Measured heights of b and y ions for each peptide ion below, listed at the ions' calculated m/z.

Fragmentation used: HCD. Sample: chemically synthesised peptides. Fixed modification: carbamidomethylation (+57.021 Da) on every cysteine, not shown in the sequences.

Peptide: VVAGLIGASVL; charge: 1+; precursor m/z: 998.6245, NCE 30
BEGIN PEAKS
768.461 <90> b9
681.429 <200> b8
610.392 <200> b7
559.345 <120> y6
553.371 <340> b6
446.261 <40> y5
440.287 <999> b5
327.203 <410> b4
270.181 <120> b3
199.144 <80> b2
END PEAKS

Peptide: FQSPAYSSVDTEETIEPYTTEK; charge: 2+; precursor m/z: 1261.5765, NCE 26
BEGIN PEAKS
1991.897 <40> y17
1828.833 <170> y16
1784.786 <50> b16
1741.801 <140> y15
1655.744 <100> b15
1654.769 <80> y14
1555.701 <290> y13
1440.674 <140> y12
1339.626 <90> y11
1312.569 <20> b12
1210.584 <130> y10
1183.527 <20> b11
1080.497 <579> y19^2
996.452 <20> y17^2
980.494 <100> y8
967.452 <70> b9
867.409 <470> y7
781.352 <80> b7
738.367 <999> y6
694.320 <160> b6
641.314 <30> y5
531.256 <70> b5
478.251 <140> y4
377.203 <100> y3
363.166 <140> b3
276.155 <40> y2
276.134 <220> b2
147.113 <30> y1
END PEAKS

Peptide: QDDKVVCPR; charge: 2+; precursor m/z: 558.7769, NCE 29
BEGIN PEAKS
873.461 <261> y7
758.434 <261> y6
685.352 <43> b6
630.339 <782> y5
531.271 <999> y4
494.748 <87> y8^2
437.234 <478> y7^2
432.202 <434> y3
379.721 <87> y6^2
359.120 <87> b3
272.172 <217> y2
244.093 <87> b2
175.119 <174> y1
END PEAKS

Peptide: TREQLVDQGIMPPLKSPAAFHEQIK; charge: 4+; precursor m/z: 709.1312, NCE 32
BEGIN PEAKS
1562.869 <20> y14
1465.816 <40> y13
1271.641 <90> b11
1255.679 <20> y11
1140.601 <150> b10
1127.584 <100> y10
1054.054 <30> y19^2
1040.552 <110> y9
1027.517 <370> b9
996.540 <10> y18^2
970.495 <40> b8
943.500 <20> y8
932.511 <70> y17^2
897.483 <20> b16^2
872.462 <30> y7
859.456 <20> y23^3
847.458 <160> y15^2
842.437 <160> b7
801.425 <50> y6
781.938 <999> y14^2
733.412 <190> y13^2
727.410 <150> b6
684.885 <20> y12^2
654.357 <80> y5
628.341 <220> b5
570.804 <30> b10^2
565.308 <40> y15^3
564.296 <20> y10^2
521.628 <290> y14^3
520.780 <30> y9^2
517.298 <50> y4
515.257 <110> b4
514.262 <160> b9^2
489.277 <30> y13^3
485.751 <20> b8^2
436.735 <10> y7^2
421.722 <20> b7^2
401.216 <10> y6^2
388.255 <30> y3
387.199 <10> b3
364.208 <20> b6^2
327.682 <30> y5^2
314.674 <20> b5^2
260.197 <20> y2
147.113 <30> y1
END PEAKS

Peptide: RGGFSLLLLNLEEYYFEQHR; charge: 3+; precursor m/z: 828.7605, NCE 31
BEGIN PEAKS
1527.686 <90> y11
1442.800 <90> b13
1413.643 <80> y10
1313.758 <70> b12
1300.559 <360> y9
1184.715 <90> b11
1171.517 <430> y8
1071.631 <480> b10
1042.474 <380> y7
957.588 <410> b9
879.411 <569> y6
844.504 <999> b8
820.889 <30> y12^2
764.347 <50> y11^2
731.420 <849> b7
721.904 <50> b13^2
716.347 <490> y5
707.325 <50> y10^2
657.382 <40> b12^2
650.783 <40> y9^2
618.336 <380> b6
592.861 <270> b11^2
586.262 <60> y8^2
569.279 <270> y4
536.319 <140> b10^2
521.741 <80> y7^2
505.252 <50> b5
479.298 <210> b9^2
440.236 <160> y3
422.756 <300> b8^2
366.214 <170> b7^2
358.677 <50> y5^2
312.178 <150> y2
309.672 <10> b6^2
175.119 <180> y1
END PEAKS

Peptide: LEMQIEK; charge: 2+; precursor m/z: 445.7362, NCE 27
BEGIN PEAKS
777.381 <529> y6
648.339 <999> y5
517.298 <90> y4
502.233 <70> b4
389.239 <130> y3
374.174 <10> b3
324.673 <20> y5^2
276.155 <80> y2
243.134 <400> b2
147.113 <80> y1
END PEAKS

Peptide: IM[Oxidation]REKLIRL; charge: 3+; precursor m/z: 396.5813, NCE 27
BEGIN PEAKS
674.365 <46> b5
642.466 <31> y5
546.270 <31> b4
537.826 <999> y8^2
528.821 <92> b8^2
514.371 <430> y4
464.309 <246> y7^2
417.228 <15> b3
401.287 <569> y3
394.228 <92> b6^2
337.686 <108> b5^2
321.737 <31> y5^2
288.203 <123> y2
257.689 <61> y4^2
132.102 <15> y1
END PEAKS

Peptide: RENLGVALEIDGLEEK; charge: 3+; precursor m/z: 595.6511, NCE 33
BEGIN PEAKS
1267.664 <20> b12
1215.647 <20> y11
1116.578 <80> y10
1045.541 <130> y9
982.532 <250> b9
932.457 <360> y8
853.489 <240> b8
803.415 <470> y7
750.401 <80> y14^2
740.405 <999> b7
690.330 <519> y6
669.368 <739> b6
608.327 <30> y11^2
575.304 <390> y5
570.299 <779> b5
523.274 <20> y9^2
518.282 <50> y4
513.278 <60> b4
427.248 <50> b8^2
405.198 <130> y3
402.211 <20> y7^2
400.194 <70> b3
370.706 <130> b7^2
345.669 <20> y6^2
335.188 <110> b6^2
288.155 <70> y5^2
285.653 <100> b5^2
276.155 <170> y2
257.143 <30> b4^2
147.113 <220> y1
END PEAKS